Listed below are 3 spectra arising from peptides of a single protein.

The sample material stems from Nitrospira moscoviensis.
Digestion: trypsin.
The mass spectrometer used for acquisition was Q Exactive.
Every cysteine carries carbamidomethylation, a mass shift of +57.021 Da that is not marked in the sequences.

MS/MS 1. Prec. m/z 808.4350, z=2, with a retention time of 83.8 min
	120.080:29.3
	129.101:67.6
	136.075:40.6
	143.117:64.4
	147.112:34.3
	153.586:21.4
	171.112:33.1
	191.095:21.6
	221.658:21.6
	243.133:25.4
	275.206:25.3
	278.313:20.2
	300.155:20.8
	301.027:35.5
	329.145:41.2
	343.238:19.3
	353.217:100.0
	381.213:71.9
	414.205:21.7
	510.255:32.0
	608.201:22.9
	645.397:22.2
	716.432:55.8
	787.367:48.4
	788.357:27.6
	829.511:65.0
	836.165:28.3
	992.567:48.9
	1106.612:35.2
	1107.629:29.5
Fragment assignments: 147.112 y1; 275.206 y2; 645.397 y5; 716.432 y6; 829.511 y7; 992.567 y8; 1106.612 y9; 381.213 b4; 510.255 b5; 787.367 b7; 129.101 y1-H2O; 353.217 a4; 143.117 int(GL-CO); 171.112 int(GL); 243.133 int(LE); 300.155 int(GLE); 329.145 int(AEQ); 136.075 immonium Y
Ranked matches: {"[Gln->pyro-Glu]-QVGLENYLAEQIKK": "99%"}

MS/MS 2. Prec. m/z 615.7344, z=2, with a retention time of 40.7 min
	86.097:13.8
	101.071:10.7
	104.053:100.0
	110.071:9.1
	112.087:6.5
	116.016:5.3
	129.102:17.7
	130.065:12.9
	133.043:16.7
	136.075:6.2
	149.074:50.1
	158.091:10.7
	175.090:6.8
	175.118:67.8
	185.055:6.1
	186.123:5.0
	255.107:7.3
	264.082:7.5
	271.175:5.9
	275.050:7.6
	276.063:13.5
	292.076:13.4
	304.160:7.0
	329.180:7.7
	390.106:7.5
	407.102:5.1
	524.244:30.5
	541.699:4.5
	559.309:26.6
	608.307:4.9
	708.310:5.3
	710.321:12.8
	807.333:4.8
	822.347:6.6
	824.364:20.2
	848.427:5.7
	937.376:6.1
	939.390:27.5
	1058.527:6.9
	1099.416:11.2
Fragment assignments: 175.118 y1; 304.160 y2; 524.244 y4; 710.321 y5; 824.364 y6; 939.390 y7; 1099.416 y8; 292.076 b2; 407.102 b3; 158.091 y1-NH3; 807.333 y6-NH3; 541.699 y8-NH3^2; 264.082 a2; 276.063 int(CD); 390.106 int(CDN); 104.053 immonium M; 112.087 immonium R-NH3; 133.043 immonium C(cam); 136.075 immonium Y
Ranked matches: {"MCDNWGYER": "99%"}

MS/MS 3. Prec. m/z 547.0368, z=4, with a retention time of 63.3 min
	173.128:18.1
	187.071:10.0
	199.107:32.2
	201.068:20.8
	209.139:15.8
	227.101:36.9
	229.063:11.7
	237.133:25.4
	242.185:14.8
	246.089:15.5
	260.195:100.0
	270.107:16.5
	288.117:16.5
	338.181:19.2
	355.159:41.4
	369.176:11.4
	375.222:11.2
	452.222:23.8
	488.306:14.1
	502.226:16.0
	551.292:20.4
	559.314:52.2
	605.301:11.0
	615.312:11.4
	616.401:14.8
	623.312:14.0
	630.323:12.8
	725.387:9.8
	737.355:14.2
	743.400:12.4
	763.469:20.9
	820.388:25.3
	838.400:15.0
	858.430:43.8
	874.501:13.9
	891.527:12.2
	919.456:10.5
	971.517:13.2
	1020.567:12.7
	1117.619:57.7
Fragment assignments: 260.195 y2; 375.222 y3; 488.306 y4; 616.401 y5; 763.469 y6; 891.527 y7; 1020.567 y8; 1117.619 y9; 559.314 y9^2; 246.089 b2; 242.185 y2-H2O; 874.501 y7-NH3; 743.400 y13-H2O^2; 229.063 b2-NH3; 187.071 int(GE); 199.107 int(PE-CO); 209.139 int(VH-CO); 227.101 int(PE); 237.133 int(VH); 270.107 int(GET-H2O); 288.117 int(GET); 338.181 int(TVH); 355.159 int(PEQ); 452.222 int(NTVH); 502.226 int(PEQF); 630.323 int(PEQFK)
Ranked matches: {"MNTVHVGETVPEQFKLDLK": "99%"}

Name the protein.
Bacterioferritin (bfrB, A0A0K2G8K8).

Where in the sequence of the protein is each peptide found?
MCDNWGYER (31-39), MNTVHVGETVPEQFKLDLK (74-92), QVGLENYLAEQIKK (143-156).

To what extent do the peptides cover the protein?
Covered: 42 of 158 residues = 27%.